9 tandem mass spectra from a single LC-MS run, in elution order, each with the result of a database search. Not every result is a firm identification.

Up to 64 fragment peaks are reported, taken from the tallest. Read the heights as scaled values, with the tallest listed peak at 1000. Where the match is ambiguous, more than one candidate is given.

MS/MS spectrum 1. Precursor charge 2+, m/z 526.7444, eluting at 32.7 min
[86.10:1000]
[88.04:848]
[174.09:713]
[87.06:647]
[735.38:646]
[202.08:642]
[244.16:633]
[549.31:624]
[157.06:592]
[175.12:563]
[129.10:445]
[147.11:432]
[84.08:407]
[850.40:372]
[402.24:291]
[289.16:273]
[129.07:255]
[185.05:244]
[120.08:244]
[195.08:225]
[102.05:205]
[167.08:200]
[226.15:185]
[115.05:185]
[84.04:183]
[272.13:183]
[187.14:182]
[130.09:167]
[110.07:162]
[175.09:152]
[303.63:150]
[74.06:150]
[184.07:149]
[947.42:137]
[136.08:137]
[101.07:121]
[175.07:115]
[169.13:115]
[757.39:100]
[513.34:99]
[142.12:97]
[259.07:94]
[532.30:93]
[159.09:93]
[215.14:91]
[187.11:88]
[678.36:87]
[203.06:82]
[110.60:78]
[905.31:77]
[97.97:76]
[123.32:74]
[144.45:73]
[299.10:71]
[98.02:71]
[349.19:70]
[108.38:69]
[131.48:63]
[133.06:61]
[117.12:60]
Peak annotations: y1+ at 175.12, y2+ at 289.16, y3+ at 402.24, y4+ at 549.31, y5+ at 678.36, y6+ at 735.38, y7+ at 850.40, b2+ at 202.08, y2-NH3+ at 272.13, b2-H2O+ at 184.07, b2-NH3+ at 185.05, b3-H2O+ at 299.10, a1+ at 87.06, a2+ at 174.09, int SD-CO at 175.07, int SD at 203.06, imm(E-H2O) at 84.04, imm(L/I) at 86.10, imm(D) at 88.04, imm(E) at 102.05, imm(F) at 120.08
Candidate peptides:
1. NSDGEFLNR via the M+1 peak: 99%
Bonds covered: 7 of 8

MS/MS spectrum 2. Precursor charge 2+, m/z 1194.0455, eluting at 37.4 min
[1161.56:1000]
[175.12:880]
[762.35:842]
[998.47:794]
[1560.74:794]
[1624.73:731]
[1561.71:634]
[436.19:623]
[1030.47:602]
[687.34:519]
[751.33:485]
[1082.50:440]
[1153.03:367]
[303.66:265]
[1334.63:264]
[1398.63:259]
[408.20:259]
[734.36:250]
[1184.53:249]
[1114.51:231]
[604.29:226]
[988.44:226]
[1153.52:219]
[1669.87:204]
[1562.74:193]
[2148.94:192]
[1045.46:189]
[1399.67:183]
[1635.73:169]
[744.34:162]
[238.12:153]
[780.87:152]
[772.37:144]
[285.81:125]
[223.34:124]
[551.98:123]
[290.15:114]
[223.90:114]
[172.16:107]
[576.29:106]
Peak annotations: y1+ at 175.12, y2+ at 290.15, y6+ at 751.33, y13+ at 1398.63, y15+ at 1624.73, y20++ at 1030.47, y22++ at 1114.51, b9+ at 762.35, b11+ at 988.44, b12+ at 1045.46, b18+ at 1635.73, y6-CH4SO+ at 687.34, y13-CH4SO+ at 1334.63, y15-CH4SO+ at 1560.74, y20-CH4SO++ at 998.47, y22-CH4SO++ at 1082.50, b3-H2O+ at 238.12, b9-H2O+ at 744.34, a9+ at 734.36, parent-H2O++ at 1184.53, int PGSGH at 436.19
Candidate peptides:
1. ASPAPGSGHPEGPGAHLDM[Oxidation]NSLDR via the M+1 peak: 90%
Bonds covered: 8 of 23

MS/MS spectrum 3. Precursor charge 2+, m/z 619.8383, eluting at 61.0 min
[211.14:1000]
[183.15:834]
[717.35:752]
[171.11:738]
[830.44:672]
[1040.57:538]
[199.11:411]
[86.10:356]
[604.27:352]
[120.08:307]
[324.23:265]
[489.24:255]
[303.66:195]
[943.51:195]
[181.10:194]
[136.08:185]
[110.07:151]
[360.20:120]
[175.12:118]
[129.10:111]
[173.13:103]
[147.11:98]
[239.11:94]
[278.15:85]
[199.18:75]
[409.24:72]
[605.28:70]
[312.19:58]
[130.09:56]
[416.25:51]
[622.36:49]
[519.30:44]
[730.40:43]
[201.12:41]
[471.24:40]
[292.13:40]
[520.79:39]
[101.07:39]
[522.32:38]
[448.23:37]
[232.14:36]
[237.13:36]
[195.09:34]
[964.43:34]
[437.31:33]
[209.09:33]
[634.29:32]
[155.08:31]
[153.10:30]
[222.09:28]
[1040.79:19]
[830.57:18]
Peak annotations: y1+ at 175.12, y2+ at 232.14, y3+ at 360.20, y4+ at 489.24, y5+ at 604.27, y6+ at 717.35, y7+ at 830.44, y8+ at 943.51, y9+ at 1040.57, y9++ at 520.79, b2+ at 199.11, b4+ at 409.24, b5+ at 522.32, b2-H2O+ at 181.10, b3-H2O+ at 278.15, a2+ at 171.11, int PL-CO at 183.15, int PL at 211.14, int TPL at 312.19, int PLI at 324.23, int PLIL at 437.31, imm(L/I) at 86.10, imm(Q) at 101.07
Candidate peptides:
1. PTPLILDEQGR: 99%
Error: -3.7 ppm
Bonds covered: 9 of 10

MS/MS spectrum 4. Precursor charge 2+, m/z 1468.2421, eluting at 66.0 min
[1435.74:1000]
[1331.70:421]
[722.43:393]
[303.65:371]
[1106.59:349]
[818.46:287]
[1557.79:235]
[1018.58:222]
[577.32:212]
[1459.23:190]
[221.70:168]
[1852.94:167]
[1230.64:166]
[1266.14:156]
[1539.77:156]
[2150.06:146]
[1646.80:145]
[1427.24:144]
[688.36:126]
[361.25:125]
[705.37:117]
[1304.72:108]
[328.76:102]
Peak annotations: y3+ at 361.25, y5+ at 577.32, y6+ at 705.37, y7+ at 818.46, y9+ at 1018.58, y11+ at 1230.64, b7+ at 722.43, b11+ at 1106.59, b13+ at 1331.70, b15+ at 1557.79, y6-NH3+ at 688.36, b15-H2O+ at 1539.77, parent-CH4SO++ at 1435.74, parent-NH3++ at 1459.23
Candidate peptides:
1. VVAAPQRPGTEPQPEM[Oxidation]PDTVLQSETLK via the M+1 peak: 90%
Bonds covered: 10 of 26

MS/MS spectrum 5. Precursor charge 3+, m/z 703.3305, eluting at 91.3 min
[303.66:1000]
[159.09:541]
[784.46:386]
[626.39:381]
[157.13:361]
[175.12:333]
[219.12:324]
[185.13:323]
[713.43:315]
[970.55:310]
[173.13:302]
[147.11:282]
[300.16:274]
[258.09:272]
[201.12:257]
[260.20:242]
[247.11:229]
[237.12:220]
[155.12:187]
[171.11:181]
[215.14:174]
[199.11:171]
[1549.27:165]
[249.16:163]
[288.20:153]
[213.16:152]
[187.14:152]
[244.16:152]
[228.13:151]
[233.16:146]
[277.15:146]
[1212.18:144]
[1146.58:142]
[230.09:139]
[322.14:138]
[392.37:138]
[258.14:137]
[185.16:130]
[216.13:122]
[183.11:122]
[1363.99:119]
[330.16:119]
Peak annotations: y1+ at 175.12, y2+ at 288.20, y5+ at 626.39, y6+ at 713.43, y7+ at 784.46, y8+ at 970.55, b2+ at 247.11, b2-CH4SO+ at 183.11, a2+ at 219.12, int LGS at 258.14, imm(W) at 159.09
Candidate peptides:
1. M[Oxidation]VESC[Carbamidomethyl]LGSPC[Carbamidomethyl]WASPQLLR via the M+1 peak: 90%
Bonds covered: 7 of 17

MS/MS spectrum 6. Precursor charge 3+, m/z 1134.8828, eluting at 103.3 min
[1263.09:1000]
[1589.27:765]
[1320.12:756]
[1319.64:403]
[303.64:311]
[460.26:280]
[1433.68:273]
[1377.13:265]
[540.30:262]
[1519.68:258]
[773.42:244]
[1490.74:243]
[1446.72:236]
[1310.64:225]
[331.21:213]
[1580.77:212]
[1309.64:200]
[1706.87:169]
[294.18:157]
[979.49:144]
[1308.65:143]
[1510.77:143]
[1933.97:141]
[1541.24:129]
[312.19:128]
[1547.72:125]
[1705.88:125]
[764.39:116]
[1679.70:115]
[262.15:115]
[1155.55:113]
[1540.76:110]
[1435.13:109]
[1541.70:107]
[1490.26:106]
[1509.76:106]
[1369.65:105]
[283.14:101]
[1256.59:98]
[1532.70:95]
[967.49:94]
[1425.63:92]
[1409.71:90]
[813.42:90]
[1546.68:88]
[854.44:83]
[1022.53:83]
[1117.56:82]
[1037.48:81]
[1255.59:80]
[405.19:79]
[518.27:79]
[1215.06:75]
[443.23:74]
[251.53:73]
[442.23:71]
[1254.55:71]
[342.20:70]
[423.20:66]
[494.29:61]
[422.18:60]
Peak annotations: y3+ at 460.26, y6+ at 773.42, y21++ at 1263.09, y22++ at 1319.64, y23++ at 1377.13, y24++ at 1433.68, y26++ at 1540.76, y27++ at 1589.27, b4+ at 423.20, b7+ at 764.39, y3-NH3+ at 443.23, y21-NH3++ at 1254.55, y22-H2O++ at 1310.64, y27-NH3++ at 1580.77, b4-H2O+ at 405.19, b5-H2O+ at 518.27, b27-NH3++ at 1541.24, int PTI-H2O at 294.18, int PTI at 312.19, int ILD at 342.20, int ELQA at 442.23, int PTILD at 540.30
Candidate peptides:
1. SHPTILDIPNQLYYEGELQAC[Carbamidomethyl]ADVVDRER via the M+1 peak: 90%
Bonds covered: 9 of 28

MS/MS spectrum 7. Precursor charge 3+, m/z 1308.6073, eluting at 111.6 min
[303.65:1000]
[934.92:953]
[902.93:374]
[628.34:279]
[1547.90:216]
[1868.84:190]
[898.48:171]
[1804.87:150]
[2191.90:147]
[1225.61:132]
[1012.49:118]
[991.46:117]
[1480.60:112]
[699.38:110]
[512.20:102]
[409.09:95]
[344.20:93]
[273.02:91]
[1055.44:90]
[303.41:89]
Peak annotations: y5+ at 628.34, y6+ at 699.38, y8+ at 898.48, y17+ at 1868.84, y17++ at 934.92, y18++ at 991.46, b10+ at 1012.49, b12+ at 1225.61, y17-CH4SO++ at 902.93, int PFV at 344.20
Candidate peptides:
1. VEEADGGLQINVDEEPFVLPPAGEM[Oxidation]EQDAQAPDLQR via the M+1 peak: 50%
2. VEEADGGLQIN[Deamidated]VDEEPFVLPPAGEM[Oxidation]EQDAQAPDLQR: 5%
The 1 Da shift has two readings: isotope or deamidation.

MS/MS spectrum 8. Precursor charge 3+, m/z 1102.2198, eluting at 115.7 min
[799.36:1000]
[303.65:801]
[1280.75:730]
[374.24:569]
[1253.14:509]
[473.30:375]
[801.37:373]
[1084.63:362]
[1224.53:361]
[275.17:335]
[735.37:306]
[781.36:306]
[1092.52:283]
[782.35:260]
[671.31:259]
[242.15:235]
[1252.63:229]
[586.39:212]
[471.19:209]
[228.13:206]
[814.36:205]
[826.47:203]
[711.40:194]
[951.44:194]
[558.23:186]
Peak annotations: y2+ at 275.17, y3+ at 374.24, y4+ at 473.30, y5+ at 586.39, y10+ at 1084.63, y12+ at 1280.75, y23++ at 1252.63, b5+ at 558.23, b6+ at 671.31, b7+ at 799.36, b10+ at 1092.52, y7-NH3+ at 826.47, b7-H2O+ at 781.36, int VQ at 228.13, int LQ at 242.15, int PPM[Oxidation]E at 471.19, y23++ iso1 at 1253.14
Candidate peptides:
1. SPPM[Oxidation]ELQPPVSPQQSEC[Carbamidomethyl]NPVGALQELVVQK via the M+2 peak: 85%
Bonds covered: 10 of 29

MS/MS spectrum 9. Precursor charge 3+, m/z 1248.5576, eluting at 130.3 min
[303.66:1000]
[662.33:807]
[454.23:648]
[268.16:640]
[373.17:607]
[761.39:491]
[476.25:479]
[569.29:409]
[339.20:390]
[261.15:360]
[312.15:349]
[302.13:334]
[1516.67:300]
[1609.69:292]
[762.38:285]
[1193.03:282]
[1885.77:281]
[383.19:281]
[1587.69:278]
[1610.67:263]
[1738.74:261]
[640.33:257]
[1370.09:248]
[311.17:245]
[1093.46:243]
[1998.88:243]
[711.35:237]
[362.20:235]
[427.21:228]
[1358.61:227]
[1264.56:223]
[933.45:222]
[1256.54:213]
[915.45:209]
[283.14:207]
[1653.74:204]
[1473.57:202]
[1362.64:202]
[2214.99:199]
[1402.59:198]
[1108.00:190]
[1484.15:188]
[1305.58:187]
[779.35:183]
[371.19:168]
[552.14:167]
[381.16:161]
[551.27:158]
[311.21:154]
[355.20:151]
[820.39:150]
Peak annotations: y2+ at 261.15, y3+ at 362.20, y4+ at 476.25, y5+ at 662.33, y6+ at 761.39, y8+ at 933.45, y9+ at 1093.46, y10+ at 1256.54, y13+ at 1609.69, y14+ at 1738.74, y15+ at 1885.77, y16+ at 1998.88, b4+ at 373.17, b6+ at 569.29, b7+ at 640.33, b8+ at 711.35, b23++ at 1193.03, y8-H2O+ at 915.45, int PVA at 268.16, int SVD at 302.13, int VDP at 312.15, int PVAA at 339.20, int AADL at 371.19, int DPVA at 383.19, int PVAAD at 454.23
Candidate peptides:
1. ASVDPVAADLEM[Oxidation]AAGLTDIFQ[Deamidated]HDTYC[Carbamidomethyl]GDVWNTNK via the M+2 peak: 85%
Bonds covered: 17 of 33

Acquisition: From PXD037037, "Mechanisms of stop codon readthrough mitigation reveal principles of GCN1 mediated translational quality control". Organisms in this study: Caenorhabditis elegans and Homo sapiens. Cleavage enzyme: trypsin. Precursors were fragmented using HCD; instrument: Q Exactive HF.